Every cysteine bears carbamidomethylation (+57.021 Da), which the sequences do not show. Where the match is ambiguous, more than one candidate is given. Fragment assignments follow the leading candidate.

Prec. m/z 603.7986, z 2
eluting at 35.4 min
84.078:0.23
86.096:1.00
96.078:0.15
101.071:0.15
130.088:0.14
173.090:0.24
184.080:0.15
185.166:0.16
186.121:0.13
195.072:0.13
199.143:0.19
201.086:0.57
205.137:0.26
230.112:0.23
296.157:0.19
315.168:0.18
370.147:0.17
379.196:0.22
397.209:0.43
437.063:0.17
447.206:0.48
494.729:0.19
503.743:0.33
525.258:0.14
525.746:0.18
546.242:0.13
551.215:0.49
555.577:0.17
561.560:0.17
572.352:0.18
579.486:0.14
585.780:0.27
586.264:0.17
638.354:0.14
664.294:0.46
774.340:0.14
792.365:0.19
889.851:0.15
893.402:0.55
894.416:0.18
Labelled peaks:
mz,ion
551.215,y4
664.294,y5
792.365,y6
893.402,y7
447.206,y7^2
503.743,y8^2
201.086,b2
130.088,y1-NH3
774.340,y6-H2O
296.157,b3-H2O
397.209,b4-H2O
525.258,b5-H2O
638.354,b6-H2O
173.090,a2
230.112,int(TQ)
86.096,imm. L/I
101.071,imm. Q
Call: EALTQLDCEK
Estimated confidence: probable
Calculated mass: 1205.5598 Da
Precursor mass error: +18.9 ppm
Intensity explained: 59%
Bonds covered: 5 of 9
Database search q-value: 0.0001
Protein match: Hydrolase (HFX_2616, I3R7T4)
Residues: 170-179

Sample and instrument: The specimen is from Haloferax mediterranei ATCC 33500. Membrane pellet solubilised with Triton X-100, enriched by DEAE-Sepharose then Q-Sepharose; TCA precipitation, reduction, alkylation, trypsin in-solution digestion, C18 desalting; Agilent 1290 LC with AdvanceBio peptide mapping column, 6550 QTOF, positive ESI, Auto MS/MS top 20. Recorded for this sample: strain: R-4 (ATCC 33500); material: membrane fraction (detergent micelles); genotype: wild type; treatment: anaerobic with 50 mM nitrate (denitrifying); time: 6 days anaerobic incubation; medium: 20% salt water with 0.5% yeast extract; extract: Triton X-100 solubilised membrane proteins; method: reversed-phase peptide LC, positive ESI QTOF, Auto MS/MS. The peptides come from proteins digested with trypsin. Fragmentation was carried out by CID.